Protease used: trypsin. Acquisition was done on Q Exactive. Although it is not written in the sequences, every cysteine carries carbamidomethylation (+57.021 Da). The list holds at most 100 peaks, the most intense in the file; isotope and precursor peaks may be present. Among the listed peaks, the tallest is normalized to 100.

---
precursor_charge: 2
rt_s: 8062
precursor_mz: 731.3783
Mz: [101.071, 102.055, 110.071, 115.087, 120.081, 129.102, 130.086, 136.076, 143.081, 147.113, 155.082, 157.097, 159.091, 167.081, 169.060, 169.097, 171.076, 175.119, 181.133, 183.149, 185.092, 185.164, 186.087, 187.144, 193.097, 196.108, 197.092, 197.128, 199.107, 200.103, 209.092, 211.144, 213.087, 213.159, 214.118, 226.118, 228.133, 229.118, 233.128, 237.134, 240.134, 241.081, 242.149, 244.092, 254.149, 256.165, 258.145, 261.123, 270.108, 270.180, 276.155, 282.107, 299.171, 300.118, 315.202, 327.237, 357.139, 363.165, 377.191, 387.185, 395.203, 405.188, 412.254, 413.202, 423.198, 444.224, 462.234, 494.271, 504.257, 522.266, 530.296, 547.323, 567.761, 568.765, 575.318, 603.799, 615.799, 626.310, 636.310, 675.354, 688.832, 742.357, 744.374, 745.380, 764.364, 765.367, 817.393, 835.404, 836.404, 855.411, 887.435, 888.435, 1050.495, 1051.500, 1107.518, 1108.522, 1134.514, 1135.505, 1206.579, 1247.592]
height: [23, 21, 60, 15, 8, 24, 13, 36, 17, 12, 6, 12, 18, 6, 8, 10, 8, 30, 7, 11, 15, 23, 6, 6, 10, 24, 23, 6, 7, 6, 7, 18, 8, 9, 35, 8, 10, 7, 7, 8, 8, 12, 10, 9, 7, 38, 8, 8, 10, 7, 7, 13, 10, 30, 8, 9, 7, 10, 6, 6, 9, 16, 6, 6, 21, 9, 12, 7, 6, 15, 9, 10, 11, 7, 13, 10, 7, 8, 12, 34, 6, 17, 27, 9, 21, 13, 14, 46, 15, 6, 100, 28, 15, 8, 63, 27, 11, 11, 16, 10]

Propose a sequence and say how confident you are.
AAIVGYPDGSVWAR - 99%

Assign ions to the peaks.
[(115.087, "a2"), (136.076, "imm. Y"), (143.081, "b2"), (159.091, "imm. W"), (175.119, "y1"), (256.165, "b3"), (270.108, "int PDG"), (270.180, "int IVG"), (357.139, "int PDGS"), (387.185, "y7-NH3^2"), (412.254, "b5"), (444.224, "y8^2"), (547.323, "a6"), (575.318, "b6"), (603.799, "y11^2"), (675.354, "y6"), (887.435, "y8"), (888.435, "y8 13C"), (1050.495, "y9"), (1051.500, "y9 13C"), (1107.518, "y10"), (1108.522, "y10 13C"), (1206.579, "y11")]

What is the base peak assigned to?
The peak at m/z 887.435 is assigned to y8, which represents the last 8 residues (PDGSVWAR), charge 1+.

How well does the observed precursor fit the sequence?
The error is +0.6 ppm relative to the theoretical m/z of 731.3779.